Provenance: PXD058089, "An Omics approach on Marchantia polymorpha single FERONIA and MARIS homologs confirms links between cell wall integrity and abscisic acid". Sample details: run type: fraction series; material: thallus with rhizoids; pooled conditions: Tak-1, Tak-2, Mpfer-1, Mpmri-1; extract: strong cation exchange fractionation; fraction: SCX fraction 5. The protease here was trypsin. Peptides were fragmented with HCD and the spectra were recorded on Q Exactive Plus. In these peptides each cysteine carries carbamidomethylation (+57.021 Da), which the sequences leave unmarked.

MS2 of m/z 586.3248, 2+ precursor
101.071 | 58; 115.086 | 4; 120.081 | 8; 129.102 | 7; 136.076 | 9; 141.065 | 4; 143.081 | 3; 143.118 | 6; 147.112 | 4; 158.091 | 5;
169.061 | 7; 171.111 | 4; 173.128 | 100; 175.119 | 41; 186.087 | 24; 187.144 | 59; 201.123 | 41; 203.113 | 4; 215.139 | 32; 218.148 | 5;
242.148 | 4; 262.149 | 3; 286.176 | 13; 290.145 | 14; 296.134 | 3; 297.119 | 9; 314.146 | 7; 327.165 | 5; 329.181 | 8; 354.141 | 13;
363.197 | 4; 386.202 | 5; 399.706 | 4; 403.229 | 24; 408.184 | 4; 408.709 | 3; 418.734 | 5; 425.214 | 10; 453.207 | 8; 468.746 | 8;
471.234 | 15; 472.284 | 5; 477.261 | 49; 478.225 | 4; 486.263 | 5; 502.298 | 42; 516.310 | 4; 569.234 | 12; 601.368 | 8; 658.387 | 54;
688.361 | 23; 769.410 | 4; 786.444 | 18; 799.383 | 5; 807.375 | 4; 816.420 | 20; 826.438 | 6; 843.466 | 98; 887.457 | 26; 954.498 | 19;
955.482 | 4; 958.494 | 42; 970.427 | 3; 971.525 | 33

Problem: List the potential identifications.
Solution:
- SLQGQGVVIDR (very high, 99%)

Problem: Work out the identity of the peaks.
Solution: 101.07 is Imm-Q; 158.09 is y1-NH3; 173.13 is a2; 175.12 is y1; 186.09 is int(QG); 201.12 is b2; 242.15 is int(LQ); 290.15 is y2; 314.15 is int(QGQ); 329.18 is b3; 386.20 is b4; 403.23 is y3; 477.26 is y9-H2O²⁺; 486.26 is y9²⁺; 502.30 is y4; 601.37 is y5; 658.39 is y6; 786.44 is y7; 826.44 is y8-NH3; 843.47 is y8; 954.50 is y9-NH3; 971.53 is y9
Likely co-fragmented peptide: TLAAQGDEIVR (2+, m/z 586.82): 215.14 is b2; 286.18 is b3; 516.31 is y4; 688.36 is y6; 816.42 is y7; 887.46 is y8; 958.49 is y9